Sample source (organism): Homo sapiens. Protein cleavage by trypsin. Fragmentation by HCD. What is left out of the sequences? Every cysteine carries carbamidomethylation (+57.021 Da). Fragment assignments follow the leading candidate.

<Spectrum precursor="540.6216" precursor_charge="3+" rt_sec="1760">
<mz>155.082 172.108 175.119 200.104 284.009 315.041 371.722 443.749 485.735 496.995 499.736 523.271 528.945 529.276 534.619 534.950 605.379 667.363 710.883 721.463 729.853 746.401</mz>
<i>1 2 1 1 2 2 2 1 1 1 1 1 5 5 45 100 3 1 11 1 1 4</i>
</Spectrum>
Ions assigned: y1 at 175.119, y5 at 605.379, y6 2+ at 371.722, y8 2+ at 443.749, y12 2+ at 667.363, y13 2+ at 710.883, y14 2+ at 746.401, b2 at 200.104, b10-NH3 2+ at 499.736, a2 at 172.108, parent-H2O 3+ at 534.619, parent-NH3 3+ at 534.950
Sequence: QASGRPHGSHGLFLR
Posterior probability: 0.99
Modifications: none
Molecular formula: C70H110N26O19
Intensity explained: 89%
Backbone bonds with an ion: 7 of 14
Source protein: GPI-anchor transamidase component GPAA1 (GPAA1, O43292)